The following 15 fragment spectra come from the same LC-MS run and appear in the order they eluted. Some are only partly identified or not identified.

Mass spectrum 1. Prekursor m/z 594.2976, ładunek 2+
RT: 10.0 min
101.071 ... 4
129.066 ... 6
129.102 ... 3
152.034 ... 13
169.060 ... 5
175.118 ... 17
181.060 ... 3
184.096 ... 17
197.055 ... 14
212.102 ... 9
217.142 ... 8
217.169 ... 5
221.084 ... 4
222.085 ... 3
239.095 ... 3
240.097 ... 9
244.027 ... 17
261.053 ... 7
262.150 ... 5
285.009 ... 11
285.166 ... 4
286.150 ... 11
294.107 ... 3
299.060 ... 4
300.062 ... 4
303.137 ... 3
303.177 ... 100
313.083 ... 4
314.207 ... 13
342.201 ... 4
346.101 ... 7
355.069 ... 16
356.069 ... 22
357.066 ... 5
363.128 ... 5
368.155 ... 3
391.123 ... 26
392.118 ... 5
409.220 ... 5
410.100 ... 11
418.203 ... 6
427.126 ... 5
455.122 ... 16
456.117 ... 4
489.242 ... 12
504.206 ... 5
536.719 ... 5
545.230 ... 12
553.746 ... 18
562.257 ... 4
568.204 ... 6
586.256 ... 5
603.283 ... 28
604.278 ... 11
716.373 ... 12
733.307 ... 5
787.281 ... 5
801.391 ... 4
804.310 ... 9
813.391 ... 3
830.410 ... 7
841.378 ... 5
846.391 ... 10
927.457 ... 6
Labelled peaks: 175.118 y1 +R | 418.203 y3 +EN | 733.307 y6 +EGE | 846.391 y7 +L | 342.201 b2 +K[Succinyl]L | 586.256 y5-18 | 314.207 a2
Shortlist:
1. K[Succinyl]LLEGEENR | 90%
Formula: C49H82N14O20
Intensity explained: 10%
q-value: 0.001
Neutral mass: 1186.581 Da

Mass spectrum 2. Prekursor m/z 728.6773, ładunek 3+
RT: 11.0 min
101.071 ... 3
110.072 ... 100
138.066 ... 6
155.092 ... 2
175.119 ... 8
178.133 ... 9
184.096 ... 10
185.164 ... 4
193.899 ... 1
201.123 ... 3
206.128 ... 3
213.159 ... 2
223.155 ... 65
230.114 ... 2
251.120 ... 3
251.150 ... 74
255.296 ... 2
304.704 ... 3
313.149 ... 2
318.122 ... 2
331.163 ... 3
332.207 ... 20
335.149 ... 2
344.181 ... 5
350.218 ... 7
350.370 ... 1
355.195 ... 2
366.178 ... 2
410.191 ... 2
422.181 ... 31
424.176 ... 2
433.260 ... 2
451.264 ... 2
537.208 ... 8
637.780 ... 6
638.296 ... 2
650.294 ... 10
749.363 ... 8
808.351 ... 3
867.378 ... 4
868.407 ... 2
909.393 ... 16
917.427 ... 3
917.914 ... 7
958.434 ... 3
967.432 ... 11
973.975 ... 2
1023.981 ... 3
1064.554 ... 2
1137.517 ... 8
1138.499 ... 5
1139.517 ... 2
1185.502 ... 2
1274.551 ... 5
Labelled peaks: 175.119 y1 +R | 335.149 y2 +C[Carbamidomethyl] | 422.181 y3 +S | 537.208 y4 +D | 650.294 y5 +L | 749.363 y6 +V | 909.393 y7 +C[Carbamidomethyl] | 1137.517 y8 +K[Succinyl] | 1274.551 y9 +H | 637.780 y9(2+) | 867.378 y13(2+) | 917.914 y14(2+) +T | 967.432 y15(2+) +V | 1023.981 y16(2+) +L | 251.150 b2 +HL | 350.218 b3 +V | 451.264 b4 +T | 318.122 y2-17 | 366.178 y6-18(2+) | 808.351 y12-17(2+) | 958.434 y15-18(2+) | 332.207 b3-18 | 433.260 b4-18 | 223.155 a2 | 185.164 internal LV-28 | 201.123 internal VT | 213.159 internal LV | 230.114 internal TQ | 313.149 internal TTQ-18 | 331.163 internal TTQ | 101.071 immonium Q | 110.072 immonium H
Shortlist:
1. HLVTTQTEHK[Succinyl]C[Carbamidomethyl]VLDSC[Carbamidomethyl]R | 99%
Formula: C89H146N28O32S2
Intensity explained: 86%
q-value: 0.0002
Neutral mass: 2183.010 Da

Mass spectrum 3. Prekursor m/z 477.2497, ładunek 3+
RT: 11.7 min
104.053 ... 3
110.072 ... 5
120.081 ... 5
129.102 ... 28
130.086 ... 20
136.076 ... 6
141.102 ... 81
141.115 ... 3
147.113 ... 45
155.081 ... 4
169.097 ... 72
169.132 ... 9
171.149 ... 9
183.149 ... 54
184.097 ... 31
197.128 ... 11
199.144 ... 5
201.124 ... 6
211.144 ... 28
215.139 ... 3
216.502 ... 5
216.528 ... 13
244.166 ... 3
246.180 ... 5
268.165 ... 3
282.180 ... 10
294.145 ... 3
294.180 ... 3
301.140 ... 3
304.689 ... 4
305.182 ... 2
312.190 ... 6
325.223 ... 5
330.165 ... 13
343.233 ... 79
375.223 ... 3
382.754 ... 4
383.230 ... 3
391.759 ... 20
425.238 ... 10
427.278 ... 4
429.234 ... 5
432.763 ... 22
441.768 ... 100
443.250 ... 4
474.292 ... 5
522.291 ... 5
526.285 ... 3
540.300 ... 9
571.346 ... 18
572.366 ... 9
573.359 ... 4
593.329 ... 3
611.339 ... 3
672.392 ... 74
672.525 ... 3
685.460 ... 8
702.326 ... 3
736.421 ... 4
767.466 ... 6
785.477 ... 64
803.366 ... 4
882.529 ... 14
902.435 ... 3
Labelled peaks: 147.113 y1 +K | 305.182 y3 +SA | 702.326 y6 +MEH | 803.366 y7 +T | 902.435 y8 +V | 330.165 b2 +TK[Succinyl] | 429.234 b3 +V | 129.102 y1-18 | 130.086 y1-17 | 201.124 y2-17 | 104.053 immonium M | 110.072 immonium H
Shortlist:
1. TK[Succinyl]VVVTMEHSAK | 90%
Formula: C61H104N16O21S
Intensity explained: 14%
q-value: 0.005
Neutral mass: 1428.727 Da

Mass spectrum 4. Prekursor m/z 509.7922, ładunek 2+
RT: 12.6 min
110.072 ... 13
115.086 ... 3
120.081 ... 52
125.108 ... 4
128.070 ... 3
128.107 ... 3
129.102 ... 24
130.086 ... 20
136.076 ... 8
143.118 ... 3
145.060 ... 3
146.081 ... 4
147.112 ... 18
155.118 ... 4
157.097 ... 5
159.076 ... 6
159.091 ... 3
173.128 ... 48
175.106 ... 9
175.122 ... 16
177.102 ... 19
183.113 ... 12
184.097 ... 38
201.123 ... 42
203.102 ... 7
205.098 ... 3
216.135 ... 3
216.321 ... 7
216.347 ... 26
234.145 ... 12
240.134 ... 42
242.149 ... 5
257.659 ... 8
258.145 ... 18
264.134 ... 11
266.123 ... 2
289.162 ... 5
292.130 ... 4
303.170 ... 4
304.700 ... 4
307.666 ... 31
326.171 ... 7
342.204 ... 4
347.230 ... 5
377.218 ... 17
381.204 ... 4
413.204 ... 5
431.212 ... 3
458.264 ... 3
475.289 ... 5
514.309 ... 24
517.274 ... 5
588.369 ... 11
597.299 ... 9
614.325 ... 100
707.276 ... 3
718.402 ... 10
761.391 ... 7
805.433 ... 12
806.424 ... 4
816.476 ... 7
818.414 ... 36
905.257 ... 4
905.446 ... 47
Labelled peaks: 147.112 y1 +K | 234.145 y2 +S | 347.230 y3 +L | 475.289 y4 +Q | 588.369 y5 +L | 816.476 y6 +K[Succinyl] | 203.102 b2 +TT | 431.212 b3 +K[Succinyl] | 129.102 y1-18 | 130.086 y1-17 | 216.135 y2-18 | 458.264 y4-17 | 413.204 b3-18 | 175.106 a2
Shortlist:
1. TTK[Succinyl]LQLSK | 90%
Formula: C44H79N11O16
Intensity explained: 15%
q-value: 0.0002
Neutral mass: 1017.570 Da

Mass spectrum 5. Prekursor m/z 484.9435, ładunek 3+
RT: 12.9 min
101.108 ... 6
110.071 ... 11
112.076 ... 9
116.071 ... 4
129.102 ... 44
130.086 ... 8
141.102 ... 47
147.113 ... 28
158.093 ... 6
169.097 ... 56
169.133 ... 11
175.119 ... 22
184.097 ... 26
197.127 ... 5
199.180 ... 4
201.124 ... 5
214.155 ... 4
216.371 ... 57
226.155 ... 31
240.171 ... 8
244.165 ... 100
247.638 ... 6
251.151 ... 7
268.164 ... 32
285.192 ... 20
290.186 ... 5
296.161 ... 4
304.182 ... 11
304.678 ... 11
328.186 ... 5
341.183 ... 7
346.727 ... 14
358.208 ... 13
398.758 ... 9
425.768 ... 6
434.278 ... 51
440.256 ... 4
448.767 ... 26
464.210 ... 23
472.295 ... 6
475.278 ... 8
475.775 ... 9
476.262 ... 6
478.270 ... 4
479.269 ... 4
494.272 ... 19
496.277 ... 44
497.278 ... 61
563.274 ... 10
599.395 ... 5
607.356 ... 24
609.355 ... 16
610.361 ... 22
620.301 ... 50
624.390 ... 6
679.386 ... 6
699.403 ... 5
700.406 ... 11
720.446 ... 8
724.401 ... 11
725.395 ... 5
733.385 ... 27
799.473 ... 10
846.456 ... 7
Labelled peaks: 175.119 y1 +R | 464.210 y4 +SSD | 563.274 y5 +V | 620.301 y6 +G | 733.385 y7 +I | 494.272 b3 +KK[Succinyl]H | 247.638 b3(2+) | 607.356 b4 +L | 304.182 b4(2+) | 720.446 b5 +I | 158.093 y1-17 | 476.262 b3-18 | 101.108 a1 | 479.269 precursor-17(3+) | 110.071 immonium H
Shortlist:
1. KK[Succinyl]HLIIGVSSDR | 70%
2. K[Succinyl]KHLIIGVSSDR | 30%
The fragments leave the site open.
Neutral mass: 1451.809 Da

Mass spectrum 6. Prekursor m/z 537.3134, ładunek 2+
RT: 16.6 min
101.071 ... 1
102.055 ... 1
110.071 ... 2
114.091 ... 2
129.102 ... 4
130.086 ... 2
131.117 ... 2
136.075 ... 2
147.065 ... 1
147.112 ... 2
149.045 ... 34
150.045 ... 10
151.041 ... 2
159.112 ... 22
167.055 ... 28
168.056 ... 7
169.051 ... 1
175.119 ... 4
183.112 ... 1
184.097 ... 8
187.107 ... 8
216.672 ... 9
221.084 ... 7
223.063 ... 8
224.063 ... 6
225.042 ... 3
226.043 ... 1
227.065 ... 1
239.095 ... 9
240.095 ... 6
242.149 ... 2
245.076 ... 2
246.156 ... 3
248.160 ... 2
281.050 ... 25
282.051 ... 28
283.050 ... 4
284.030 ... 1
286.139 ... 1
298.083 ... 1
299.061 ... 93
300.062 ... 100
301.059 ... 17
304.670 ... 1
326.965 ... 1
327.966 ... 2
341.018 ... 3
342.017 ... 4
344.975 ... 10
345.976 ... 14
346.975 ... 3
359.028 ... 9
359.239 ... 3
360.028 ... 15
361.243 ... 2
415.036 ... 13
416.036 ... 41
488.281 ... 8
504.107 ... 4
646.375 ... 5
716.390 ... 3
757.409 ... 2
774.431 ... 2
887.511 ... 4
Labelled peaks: 147.112 y1 +K | 248.160 y2 +T | 361.243 y3 +L | 646.375 y5 +GK[Succinyl] | 774.431 y6 +Q | 887.511 y7 +L | 187.107 b2 +SV | 129.102 y1-18 | 130.086 y1-17 | 757.409 y6-17 | 159.112 a2 | 101.071 immonium Q
Shortlist:
1. SVLQGK[Succinyl]LTK | 90%
Formula: C47H84N12O16
Intensity explained: 9%
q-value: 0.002
Neutral mass: 1072.612 Da

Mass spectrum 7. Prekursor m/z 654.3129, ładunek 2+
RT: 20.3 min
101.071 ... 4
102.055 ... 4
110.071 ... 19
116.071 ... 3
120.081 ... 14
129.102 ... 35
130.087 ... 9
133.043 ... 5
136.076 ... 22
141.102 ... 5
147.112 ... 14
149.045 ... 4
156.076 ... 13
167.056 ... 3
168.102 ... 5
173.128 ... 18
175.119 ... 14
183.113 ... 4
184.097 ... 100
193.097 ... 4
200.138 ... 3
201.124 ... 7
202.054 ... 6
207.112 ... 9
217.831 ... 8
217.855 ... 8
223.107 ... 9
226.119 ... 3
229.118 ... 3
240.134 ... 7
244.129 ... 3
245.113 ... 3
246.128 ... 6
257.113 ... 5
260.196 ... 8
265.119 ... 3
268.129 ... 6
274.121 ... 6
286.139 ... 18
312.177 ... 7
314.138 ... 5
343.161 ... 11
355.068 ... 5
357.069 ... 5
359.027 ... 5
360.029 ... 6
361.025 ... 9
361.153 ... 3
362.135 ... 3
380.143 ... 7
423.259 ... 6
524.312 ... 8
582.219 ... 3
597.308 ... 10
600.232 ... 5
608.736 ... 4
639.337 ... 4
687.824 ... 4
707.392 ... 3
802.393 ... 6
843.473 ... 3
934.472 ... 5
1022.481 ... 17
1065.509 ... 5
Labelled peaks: 147.112 y1 +K | 260.196 y2 +L | 423.259 y3 +Y | 524.312 y4 +T | 639.337 y5 +D | 802.393 y6 +Y | 1022.481 y8 +GY | 286.139 b2 +GK[Succinyl] | 343.161 b3 +G | 129.102 y1-18 | 130.087 y1-17 | 268.129 b2-18 | 362.135 internal YDT-18 | 380.143 internal YDT | 136.076 immonium Y
Shortlist:
1. GK[Succinyl]GYYDTYLK | 99%
Formula: C61H86N12O20
Intensity explained: 31%
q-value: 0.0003
Neutral mass: 1306.611 Da

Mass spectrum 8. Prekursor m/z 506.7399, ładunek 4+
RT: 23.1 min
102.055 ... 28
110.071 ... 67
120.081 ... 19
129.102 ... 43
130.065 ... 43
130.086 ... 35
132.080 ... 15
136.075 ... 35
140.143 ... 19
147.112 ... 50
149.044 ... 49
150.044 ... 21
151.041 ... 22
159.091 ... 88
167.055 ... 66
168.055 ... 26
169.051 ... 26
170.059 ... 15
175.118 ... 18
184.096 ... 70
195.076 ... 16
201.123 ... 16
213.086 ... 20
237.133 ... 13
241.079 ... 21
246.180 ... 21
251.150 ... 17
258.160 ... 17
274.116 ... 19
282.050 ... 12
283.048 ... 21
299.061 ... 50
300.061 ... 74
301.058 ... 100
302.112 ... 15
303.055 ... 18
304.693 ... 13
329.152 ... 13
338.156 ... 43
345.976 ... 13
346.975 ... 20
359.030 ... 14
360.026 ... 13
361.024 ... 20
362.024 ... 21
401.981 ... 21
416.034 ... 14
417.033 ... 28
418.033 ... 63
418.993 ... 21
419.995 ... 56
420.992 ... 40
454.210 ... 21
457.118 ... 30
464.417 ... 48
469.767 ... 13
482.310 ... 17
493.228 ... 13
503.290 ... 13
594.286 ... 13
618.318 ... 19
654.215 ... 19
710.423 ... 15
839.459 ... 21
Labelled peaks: 147.112 y1 +K | 246.180 y2 +V | 482.310 y4 +HV | 710.423 y5 +K[Succinyl] | 839.459 y6 +E | 469.767 y7(2+) +V | 129.102 y1-18 | 130.086 y1-17 | 241.079 b2-18 | 654.215 b5-18 | 102.055 a1 | 594.286 internal VEK[Succinyl]H | 110.071 immonium H | 159.091 immonium W
Shortlist:
1. EEEHM[Oxidation]IDWVEK[Succinyl]HVVK | 90%
Formula: C89H134N22O30S
Intensity explained: 24%
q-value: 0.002
Neutral mass: 2022.930 Da

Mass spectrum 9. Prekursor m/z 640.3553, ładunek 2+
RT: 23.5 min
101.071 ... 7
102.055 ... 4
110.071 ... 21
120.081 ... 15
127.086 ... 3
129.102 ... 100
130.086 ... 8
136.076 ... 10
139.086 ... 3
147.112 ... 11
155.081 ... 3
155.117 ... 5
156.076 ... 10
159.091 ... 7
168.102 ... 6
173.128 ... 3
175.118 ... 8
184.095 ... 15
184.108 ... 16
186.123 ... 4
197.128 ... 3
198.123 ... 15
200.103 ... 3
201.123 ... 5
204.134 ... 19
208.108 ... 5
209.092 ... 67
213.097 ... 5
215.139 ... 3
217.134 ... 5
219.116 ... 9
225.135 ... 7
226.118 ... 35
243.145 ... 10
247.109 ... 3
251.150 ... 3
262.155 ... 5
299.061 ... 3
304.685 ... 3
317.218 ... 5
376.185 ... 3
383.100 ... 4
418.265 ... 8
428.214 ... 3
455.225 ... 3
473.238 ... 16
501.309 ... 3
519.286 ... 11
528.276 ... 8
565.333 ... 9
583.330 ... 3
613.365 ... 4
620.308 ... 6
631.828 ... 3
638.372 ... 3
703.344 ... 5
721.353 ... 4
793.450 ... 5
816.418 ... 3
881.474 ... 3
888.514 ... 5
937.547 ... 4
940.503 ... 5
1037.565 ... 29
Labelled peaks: 147.112 y1 +K | 204.134 y2 +G | 317.218 y3 +L | 418.265 y4 +T | 565.333 y5 +F | 793.450 y6 +K[Succinyl] | 1037.565 y8 +PF | 519.286 y8(2+) | 583.330 y9(2+) +K | 243.145 b2 +NK | 129.102 y1-18 | 130.086 y1-17 | 186.123 y2-18 | 225.135 b2-18 | 226.118 b2-17 | 473.238 internal PFK[Succinyl] | 620.308 internal PFK[Succinyl]F | 721.353 internal PFK[Succinyl]FT | 120.081 immonium F
Shortlist:
1. NKPFK[Succinyl]FTLGK | 99%
Formula: C61H94N14O16
Intensity explained: 49%
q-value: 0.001
Neutral mass: 1278.696 Da

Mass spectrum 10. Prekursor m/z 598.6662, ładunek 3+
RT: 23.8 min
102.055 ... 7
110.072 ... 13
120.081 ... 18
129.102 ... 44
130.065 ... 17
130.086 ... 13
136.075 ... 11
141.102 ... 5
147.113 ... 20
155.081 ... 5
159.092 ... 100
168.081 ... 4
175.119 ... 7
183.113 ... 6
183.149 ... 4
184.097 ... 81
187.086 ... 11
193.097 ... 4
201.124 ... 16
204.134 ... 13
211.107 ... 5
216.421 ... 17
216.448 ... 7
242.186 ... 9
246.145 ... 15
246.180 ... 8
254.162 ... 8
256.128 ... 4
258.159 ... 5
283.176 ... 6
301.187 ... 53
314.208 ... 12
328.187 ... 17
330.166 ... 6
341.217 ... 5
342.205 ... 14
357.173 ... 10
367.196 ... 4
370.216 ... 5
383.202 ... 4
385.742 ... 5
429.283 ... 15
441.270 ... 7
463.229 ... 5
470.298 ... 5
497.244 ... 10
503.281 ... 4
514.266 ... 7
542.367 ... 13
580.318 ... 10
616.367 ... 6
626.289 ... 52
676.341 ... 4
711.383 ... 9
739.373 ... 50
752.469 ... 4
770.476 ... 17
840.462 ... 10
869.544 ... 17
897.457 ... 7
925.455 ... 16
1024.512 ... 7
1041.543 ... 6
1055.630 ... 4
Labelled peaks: 147.113 y1 +K | 204.134 y2 +G | 301.187 y3 +P | 429.283 y4 +K | 542.367 y5 +L | 770.476 y6 +K[Succinyl] | 385.742 y6(2+) | 869.544 y7 +V | 1055.630 y8 +W | 254.162 b2 +RP | 383.202 b3 +E | 497.244 b4 +N | 626.289 b5 +E | 739.373 b6 +L | 925.455 b7 +W | 463.229 b7(2+) | 1024.512 b8 +V | 129.102 y1-18 | 130.086 y1-17 | 283.176 y3-18 | 897.457 a7 | 155.081 internal PG | 242.186 internal LK | 314.208 internal K[Succinyl]L-28 | 328.187 internal VK[Succinyl] | 342.205 internal K[Succinyl]L | 441.270 internal VK[Succinyl]L | 470.298 internal K[Succinyl]LK | 514.266 internal WVK[Succinyl] | 102.055 immonium E | 159.092 immonium W
Shortlist:
1. RPENELWVK[Succinyl]LKPGK | 99%
Formula: C82H132N22O23
Intensity explained: 62%
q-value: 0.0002
Neutral mass: 1792.977 Da

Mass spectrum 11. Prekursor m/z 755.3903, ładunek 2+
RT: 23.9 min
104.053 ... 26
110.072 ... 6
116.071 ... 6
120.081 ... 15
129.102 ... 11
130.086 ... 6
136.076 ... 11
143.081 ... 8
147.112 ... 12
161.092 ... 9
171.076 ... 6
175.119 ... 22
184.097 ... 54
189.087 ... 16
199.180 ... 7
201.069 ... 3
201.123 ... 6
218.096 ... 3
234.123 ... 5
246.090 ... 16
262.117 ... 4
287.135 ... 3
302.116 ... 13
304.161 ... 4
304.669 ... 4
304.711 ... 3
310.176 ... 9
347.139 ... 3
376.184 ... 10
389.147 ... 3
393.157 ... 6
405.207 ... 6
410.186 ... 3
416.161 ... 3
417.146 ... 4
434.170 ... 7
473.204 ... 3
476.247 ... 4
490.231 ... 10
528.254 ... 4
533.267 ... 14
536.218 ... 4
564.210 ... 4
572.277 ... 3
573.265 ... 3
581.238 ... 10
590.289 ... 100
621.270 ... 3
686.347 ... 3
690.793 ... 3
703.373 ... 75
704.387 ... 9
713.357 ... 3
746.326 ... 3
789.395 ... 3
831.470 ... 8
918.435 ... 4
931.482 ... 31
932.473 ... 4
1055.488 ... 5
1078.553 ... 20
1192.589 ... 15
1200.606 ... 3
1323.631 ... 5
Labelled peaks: 147.112 y1 +K | 310.176 y2 +Y | 789.395 y7 | 918.435 y8 +E | 1055.488 y9 +H | 528.254 y9(2+) | 1200.606 b10 | 129.102 y1-18 | 130.086 y1-17 | 703.373 b5-18 | 199.180 a2 | 262.117 internal GFG | 110.072 immonium H | 120.081 immonium F | 136.076 immonium Y
Shortlist:
1. ILK[Succinyl]HEGFGAFYK | 90%
Formula: C73H104N16O19
Intensity explained: 25%
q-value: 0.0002
Neutral mass: 1508.766 Da

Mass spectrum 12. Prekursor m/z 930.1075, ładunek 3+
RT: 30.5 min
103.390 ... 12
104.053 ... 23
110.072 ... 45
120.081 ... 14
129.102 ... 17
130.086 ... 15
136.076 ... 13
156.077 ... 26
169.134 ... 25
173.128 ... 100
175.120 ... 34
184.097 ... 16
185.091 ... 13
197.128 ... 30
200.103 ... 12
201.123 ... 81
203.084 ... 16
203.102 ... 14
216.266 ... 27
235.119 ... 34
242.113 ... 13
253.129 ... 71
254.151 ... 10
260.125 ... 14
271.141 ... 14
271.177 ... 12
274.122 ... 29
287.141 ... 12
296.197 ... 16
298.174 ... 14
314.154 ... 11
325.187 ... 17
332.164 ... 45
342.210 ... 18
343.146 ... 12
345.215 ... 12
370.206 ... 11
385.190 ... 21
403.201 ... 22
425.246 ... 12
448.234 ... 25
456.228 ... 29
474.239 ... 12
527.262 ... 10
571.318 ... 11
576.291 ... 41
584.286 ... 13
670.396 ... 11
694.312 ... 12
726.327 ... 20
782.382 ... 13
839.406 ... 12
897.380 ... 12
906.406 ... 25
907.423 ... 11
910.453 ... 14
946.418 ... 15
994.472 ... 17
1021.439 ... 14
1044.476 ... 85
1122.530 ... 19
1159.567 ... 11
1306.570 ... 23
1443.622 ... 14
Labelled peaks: 175.120 y1 +R | 448.234 y3 +C[Carbamidomethyl]L | 576.291 y4 +Q | 906.406 y7 +QSD | 1021.439 y8 +D | 1306.570 y10 +GK[Succinyl] | 1443.622 y11 +H | 946.418 y15(2+) | 1044.476 y17(2+) +PV | 1122.530 y19(2+) +GV | 201.123 b2 +SI | 332.164 b3 +M | 403.201 b4 +A | 474.239 b5 +A | 271.177 y2-17 | 314.154 b3-18 | 385.190 b4-18 | 456.228 b5-18 | 527.262 b6-18 | 584.286 b7-18 | 173.128 a2 | 169.134 internal VP-28 | 197.128 internal VP | 200.103 internal AAG | 203.084 internal MA | 254.151 internal GVP | 271.141 internal AAAG | 274.122 internal C[Carbamidomethyl]L | 296.197 internal VPV | 325.187 internal AGVP | 104.053 immonium M | 110.072 immonium H | 136.076 immonium Y
Shortlist:
1. SIMAAAGVPVVEGYHGK[Succinyl]DQSDQC[Carbamidomethyl]LR | 99%
Formula: C117H186N34O41S2
Intensity explained: 63%
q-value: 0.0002
Neutral mass: 2787.301 Da

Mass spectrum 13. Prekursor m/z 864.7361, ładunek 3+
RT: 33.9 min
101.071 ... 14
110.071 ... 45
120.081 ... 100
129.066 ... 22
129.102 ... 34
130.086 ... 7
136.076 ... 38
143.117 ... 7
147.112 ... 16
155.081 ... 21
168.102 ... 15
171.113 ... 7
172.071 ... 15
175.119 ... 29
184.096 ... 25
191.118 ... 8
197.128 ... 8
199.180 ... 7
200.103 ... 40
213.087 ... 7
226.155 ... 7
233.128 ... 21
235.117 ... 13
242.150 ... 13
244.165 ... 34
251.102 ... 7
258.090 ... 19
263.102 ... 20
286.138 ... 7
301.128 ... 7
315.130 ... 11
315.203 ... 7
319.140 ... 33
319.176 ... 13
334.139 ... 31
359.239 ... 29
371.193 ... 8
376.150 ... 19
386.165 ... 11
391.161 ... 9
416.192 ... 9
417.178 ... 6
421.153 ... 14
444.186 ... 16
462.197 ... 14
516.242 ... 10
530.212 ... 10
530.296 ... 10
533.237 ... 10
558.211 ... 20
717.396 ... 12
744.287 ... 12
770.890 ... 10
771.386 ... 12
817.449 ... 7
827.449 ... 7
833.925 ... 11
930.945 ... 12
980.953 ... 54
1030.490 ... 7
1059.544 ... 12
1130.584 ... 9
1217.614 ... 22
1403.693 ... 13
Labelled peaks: 175.119 y1 +R | 359.239 y3 +LA | 717.396 y7 | 1059.544 y10 +GGK[Succinyl] | 1130.584 y11 +A | 1217.614 y12 +S | 1403.693 y13 +W | 770.890 y14(2+) +H | 980.953 y17(2+) +PC[Carbamidomethyl]Y | 1030.490 y18(2+) +V | 129.066 b2 +AG | 200.103 b3 +A | 462.197 b5 +FD | 533.237 b6 +A | 444.186 b5-18 | 101.071 a2 | 143.117 internal AV-28 | 171.113 internal AV | 197.128 internal VP | 258.090 internal PC[Carbamidomethyl] | 263.102 internal FD | 286.138 internal GK[Succinyl] | 301.128 internal YH | 334.139 internal AFD | 391.161 internal GAFD | 421.153 internal PC[Carbamidomethyl]Y | 558.211 internal PC[Carbamidomethyl]YH | 110.071 immonium H | 120.081 immonium F | 136.076 immonium Y | 771.386 y14(2+) iso1
Shortlist:
1. AGAFDAVPC[Carbamidomethyl]YHWSAGGK[Succinyl]GSVDLAR | 99%
Formula: C114H166N32O36S
Intensity explained: 60%
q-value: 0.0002
Neutral mass: 2591.186 Da

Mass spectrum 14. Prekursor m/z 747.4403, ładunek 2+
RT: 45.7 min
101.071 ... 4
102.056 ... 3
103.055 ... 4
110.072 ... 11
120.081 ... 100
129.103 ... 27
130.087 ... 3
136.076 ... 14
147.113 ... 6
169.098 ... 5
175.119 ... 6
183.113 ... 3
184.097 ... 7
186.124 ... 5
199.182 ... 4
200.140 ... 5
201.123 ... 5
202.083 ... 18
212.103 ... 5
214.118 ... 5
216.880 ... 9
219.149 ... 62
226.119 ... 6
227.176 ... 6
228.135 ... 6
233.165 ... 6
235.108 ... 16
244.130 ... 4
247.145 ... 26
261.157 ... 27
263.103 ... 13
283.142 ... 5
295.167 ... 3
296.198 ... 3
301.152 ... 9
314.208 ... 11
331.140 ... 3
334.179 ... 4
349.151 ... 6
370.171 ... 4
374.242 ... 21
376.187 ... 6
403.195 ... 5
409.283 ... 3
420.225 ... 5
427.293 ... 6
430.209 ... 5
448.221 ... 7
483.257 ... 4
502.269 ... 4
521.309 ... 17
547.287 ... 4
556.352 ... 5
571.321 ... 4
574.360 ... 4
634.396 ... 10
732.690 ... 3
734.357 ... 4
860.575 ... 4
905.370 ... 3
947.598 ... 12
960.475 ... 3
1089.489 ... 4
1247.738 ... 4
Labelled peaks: 147.113 y1 +K | 261.157 y2 +N | 374.242 y3 +L | 521.309 y4 +F | 634.396 y5 +L | 860.575 y7 +II | 947.598 y8 +S | 1247.738 y11 +SNV | 247.145 b2 +VF | 334.179 b3 +S | 448.221 b4 +N | 547.287 b5 +V | 129.103 y1-18 | 130.087 y1-17 | 244.130 y2-17 | 430.209 b4-18 | 219.149 a2 | 420.225 a4 | 183.113 internal SI-18 | 186.124 internal NV-28 | 199.182 internal II-28 | 200.140 internal LN-28 | 201.123 internal SI | 202.083 internal SN | 214.118 internal NV | 227.176 internal II | 228.135 internal LN | 235.108 internal FS | 283.142 internal SNV-18 | 296.198 internal SII-18 | 301.152 internal SNV | 314.208 internal SII | 331.140 internal FSN-18 | 349.151 internal FSN | 427.293 internal SIIL | 120.081 immonium F
Shortlist:
1. VFSNVSIILFLNK | 99%
Formula: C72H116N16O18
Intensity explained: 75%
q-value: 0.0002
Neutral mass: 1492.866 Da

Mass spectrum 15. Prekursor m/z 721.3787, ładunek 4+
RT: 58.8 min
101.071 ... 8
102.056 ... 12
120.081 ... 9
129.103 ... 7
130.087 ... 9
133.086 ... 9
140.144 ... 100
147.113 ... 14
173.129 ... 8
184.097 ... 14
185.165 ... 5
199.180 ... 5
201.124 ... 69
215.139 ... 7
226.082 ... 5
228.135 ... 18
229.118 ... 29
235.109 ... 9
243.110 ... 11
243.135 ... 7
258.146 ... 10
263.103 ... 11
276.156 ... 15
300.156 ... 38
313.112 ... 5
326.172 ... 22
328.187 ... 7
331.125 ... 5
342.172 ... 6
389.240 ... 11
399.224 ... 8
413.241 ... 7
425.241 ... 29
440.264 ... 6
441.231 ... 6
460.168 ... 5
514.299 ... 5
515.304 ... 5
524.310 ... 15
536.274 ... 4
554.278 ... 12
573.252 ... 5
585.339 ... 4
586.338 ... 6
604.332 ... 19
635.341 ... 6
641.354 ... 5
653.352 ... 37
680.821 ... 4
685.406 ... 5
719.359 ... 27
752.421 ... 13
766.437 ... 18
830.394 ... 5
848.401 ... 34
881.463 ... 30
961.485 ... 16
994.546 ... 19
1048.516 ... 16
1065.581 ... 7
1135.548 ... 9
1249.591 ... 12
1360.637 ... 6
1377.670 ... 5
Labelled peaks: 147.113 y1 +K | 276.156 y2 +E | 389.240 y3 +I | 604.332 y5 +SQ | 719.359 y6 +D | 848.401 y7 +E | 961.485 y8 +L | 1048.516 y9 +S | 1135.548 y10 +S | 1249.591 y11 +N | 229.118 b2 +DL | 326.172 b3 +P | 554.278 b4 +K[Succinyl] | 653.352 b5 +V | 752.421 b6 +V | 881.463 b7 +E | 441.231 b7(2+) | 994.546 b8 +L | 129.103 y1-18 | 130.087 y1-17 | 258.146 y2-18 | 830.394 y7-18 | 680.821 y12-17(2+) | 536.274 b4-18 | 635.341 b5-18 | 201.124 a2 | 215.139 internal EL-28 | 228.135 internal VQ | 243.110 internal QN | 243.135 internal EL | 300.156 internal LAD | 328.187 internal K[Succinyl]V | 331.125 internal DSQ | 399.224 internal ADIV | 413.241 internal LLAD | 425.241 internal PK[Succinyl]V | 460.168 internal EDSQ | 524.310 internal PK[Succinyl]VV | 766.437 internal PK[Succinyl]VVEL | 101.071 immonium Q | 102.056 immonium E
Shortlist:
1. DLPK[Succinyl]VVELLADIVQNSSLEDSQIEK | 99%
Formula: C125H208N30O47
Intensity explained: 73%
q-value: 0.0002
Neutral mass: 2881.486 Da

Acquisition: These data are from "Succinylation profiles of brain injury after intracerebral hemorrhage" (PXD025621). The sample comes from Mus musculus. The study asks how lysine succinylation of brain proteins changes after intracerebral hemorrhage in mice. Hemorrhage was induced by collagenase injection into the left striatum, with saline-injected sham controls. Brain tissue was taken 3 days later for label-free quantitative succinylproteomics, with three biological replicates per group. The sample: strain: C57BL/6; material: brain tissue; treatment: sham (saline injection); time: 3 days after surgery; extract: succinyllysine-enriched peptides. Protein digestion was performed with trypsin. Recorded with HCD fragmentation (instrument: Q Exactive HF).